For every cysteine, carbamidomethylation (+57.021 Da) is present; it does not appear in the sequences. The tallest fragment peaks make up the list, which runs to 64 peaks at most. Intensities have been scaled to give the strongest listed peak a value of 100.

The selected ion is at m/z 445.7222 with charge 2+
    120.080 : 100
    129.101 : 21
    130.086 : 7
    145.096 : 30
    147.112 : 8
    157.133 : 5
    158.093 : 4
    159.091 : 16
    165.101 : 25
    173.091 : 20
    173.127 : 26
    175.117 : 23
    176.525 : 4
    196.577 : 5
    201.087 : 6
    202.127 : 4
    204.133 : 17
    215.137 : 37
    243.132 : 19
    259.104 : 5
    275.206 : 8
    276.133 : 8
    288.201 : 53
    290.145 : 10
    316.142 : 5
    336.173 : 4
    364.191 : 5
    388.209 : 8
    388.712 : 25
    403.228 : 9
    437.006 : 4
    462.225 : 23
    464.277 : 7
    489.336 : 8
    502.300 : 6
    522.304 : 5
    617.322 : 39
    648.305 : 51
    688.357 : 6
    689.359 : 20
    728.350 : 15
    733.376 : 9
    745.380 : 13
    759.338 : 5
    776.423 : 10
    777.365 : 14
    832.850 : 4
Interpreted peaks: {"648.305": "y5", "215.137": "a2", "462.225": "y4", "175.117": "y1", "243.132": "b2", "159.091": "immonium W", "290.145": "y2", "316.142": "y5-NH3++", "759.338": "y6-H2O", "158.093": "y1-NH3"}
Sequence: LEWATDR (confidence 0.95)
Mods: none | Precursor mass error: +0.5 ppm | Intensity explained: 26% | Protein: Sjogren's syndrome/scleroderma autoantigen 1 (Autoantigen p27) (CELE_Y39A1A.3, G5EEN7) | Observed mass: 889.430 Da

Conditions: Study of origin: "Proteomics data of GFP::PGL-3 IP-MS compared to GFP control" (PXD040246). Organism of origin: Caenorhabditis elegans. Recorded for this sample: material: embryos; treatment: heat stress (26 °C); extract: GFP-Trap immunoprecipitation. The proteins underwent trypsin digestion. Acquired on Orbitrap Exploris 480 with HCD.